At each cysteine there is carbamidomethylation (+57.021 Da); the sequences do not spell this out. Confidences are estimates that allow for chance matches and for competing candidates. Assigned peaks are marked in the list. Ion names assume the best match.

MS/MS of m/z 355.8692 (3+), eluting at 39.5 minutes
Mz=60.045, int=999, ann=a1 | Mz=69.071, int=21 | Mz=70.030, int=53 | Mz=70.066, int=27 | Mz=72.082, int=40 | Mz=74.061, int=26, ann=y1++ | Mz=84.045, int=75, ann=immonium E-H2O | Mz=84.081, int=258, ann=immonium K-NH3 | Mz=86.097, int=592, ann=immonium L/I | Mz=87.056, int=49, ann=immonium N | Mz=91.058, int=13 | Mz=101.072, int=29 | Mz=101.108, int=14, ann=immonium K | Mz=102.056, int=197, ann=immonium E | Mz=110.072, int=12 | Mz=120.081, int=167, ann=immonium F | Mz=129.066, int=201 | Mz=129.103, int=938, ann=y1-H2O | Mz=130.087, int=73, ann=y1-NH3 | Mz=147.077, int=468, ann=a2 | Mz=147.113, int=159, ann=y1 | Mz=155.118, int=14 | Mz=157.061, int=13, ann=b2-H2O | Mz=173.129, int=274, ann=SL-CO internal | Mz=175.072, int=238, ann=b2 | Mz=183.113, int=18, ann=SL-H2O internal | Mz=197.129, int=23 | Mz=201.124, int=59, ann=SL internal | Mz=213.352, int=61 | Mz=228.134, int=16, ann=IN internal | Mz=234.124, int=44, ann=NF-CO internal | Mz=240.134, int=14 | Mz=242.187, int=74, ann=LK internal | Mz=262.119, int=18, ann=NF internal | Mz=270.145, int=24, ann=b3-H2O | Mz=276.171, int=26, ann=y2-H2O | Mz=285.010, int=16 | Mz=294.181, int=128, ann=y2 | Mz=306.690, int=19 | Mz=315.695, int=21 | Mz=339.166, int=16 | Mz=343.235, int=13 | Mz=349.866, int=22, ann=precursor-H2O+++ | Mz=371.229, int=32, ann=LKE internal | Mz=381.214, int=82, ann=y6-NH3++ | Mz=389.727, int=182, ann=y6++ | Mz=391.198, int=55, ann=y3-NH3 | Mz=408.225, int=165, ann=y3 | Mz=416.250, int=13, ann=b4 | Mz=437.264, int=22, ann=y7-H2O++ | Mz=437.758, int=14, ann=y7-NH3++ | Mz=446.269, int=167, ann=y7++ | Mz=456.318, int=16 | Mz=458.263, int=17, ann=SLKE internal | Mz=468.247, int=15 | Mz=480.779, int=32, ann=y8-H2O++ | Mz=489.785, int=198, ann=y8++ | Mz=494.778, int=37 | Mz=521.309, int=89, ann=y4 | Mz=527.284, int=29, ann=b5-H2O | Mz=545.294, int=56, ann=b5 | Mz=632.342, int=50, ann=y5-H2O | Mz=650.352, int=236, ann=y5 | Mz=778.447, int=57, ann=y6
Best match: SSLKEINFK
Certainty: 0.99
Chemical formula: C48H80N12O15 | Error: -0.8 ppm | Matched intensity: 91% | Cleavages seen: 8 of 8 | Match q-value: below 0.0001 | Neutral mass: 1064.586 Da

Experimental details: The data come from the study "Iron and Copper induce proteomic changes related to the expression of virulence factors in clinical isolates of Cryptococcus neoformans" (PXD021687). The sample was taken from Cryptococcus neoformans VNI. Conditions of this sample: strain: clinical isolate 2807 (VNI); material: cytoplasmic protein extract of yeast cells; medium: minimal medium. The enzyme used for digestion was trypsin. Tandem mass spectra were obtained on Q Exactive HF.